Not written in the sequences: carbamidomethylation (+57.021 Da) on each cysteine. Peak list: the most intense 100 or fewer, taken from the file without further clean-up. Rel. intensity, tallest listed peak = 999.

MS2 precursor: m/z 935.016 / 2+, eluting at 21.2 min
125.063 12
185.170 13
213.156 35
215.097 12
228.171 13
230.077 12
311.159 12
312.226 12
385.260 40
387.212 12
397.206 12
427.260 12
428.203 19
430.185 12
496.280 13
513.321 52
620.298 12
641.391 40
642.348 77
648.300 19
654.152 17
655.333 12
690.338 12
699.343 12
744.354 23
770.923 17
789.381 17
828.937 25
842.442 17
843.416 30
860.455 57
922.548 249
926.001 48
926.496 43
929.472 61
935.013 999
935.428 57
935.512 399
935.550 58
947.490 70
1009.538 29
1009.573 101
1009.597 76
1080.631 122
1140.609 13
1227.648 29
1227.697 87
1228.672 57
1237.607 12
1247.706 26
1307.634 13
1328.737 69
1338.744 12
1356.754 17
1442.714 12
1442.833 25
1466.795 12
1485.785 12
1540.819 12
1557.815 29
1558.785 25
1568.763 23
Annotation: 385.260 y(3) +PLR, 513.321 y(4) +Q, 922.548 y(8), 1009.573 y(9) +S, 1080.631 y(10) +A, 1227.697 y(11) +F, 1328.737 y(12) +T, 1557.815 y(14) +DN, 828.937 y(15)^2 +V, 213.156 b(2) +VL, 312.226 b(3) +V, 427.260 b(4) +D, 642.348 b(6) +NT, 860.455 b(8) +FA, 947.490 b(9) +S, 1228.672 b(12) +PAL, 496.280 y(4)-NH3, 842.442 b(8)-H2O, 843.416 b(8)-NH3, 929.472 b(9)-H2O, 1466.795 b(14)-H2O, 926.001 prec-H2O^2, 230.077 int(DN), 926.496 prec-H2O^2 isotope
Peptide call: VLVDNTFASPALQQPLR - 99%
PTMs: none
Formula: C84H137N23O25
Monoisotopic mass: 1868.0156 Da
Backbone bonds with an ion: 11 of 16
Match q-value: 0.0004
Order taken from the database: V1-L2, P10-L12, P15-R17

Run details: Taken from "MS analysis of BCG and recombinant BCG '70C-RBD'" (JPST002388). Sample details: organism: Mycobacterium bovis BCG; medium: Sauton medium; extract: SDS-PAGE gel band, in-gel trypsin digest. Digested with trypsin. Measured on TripleTOF 5600.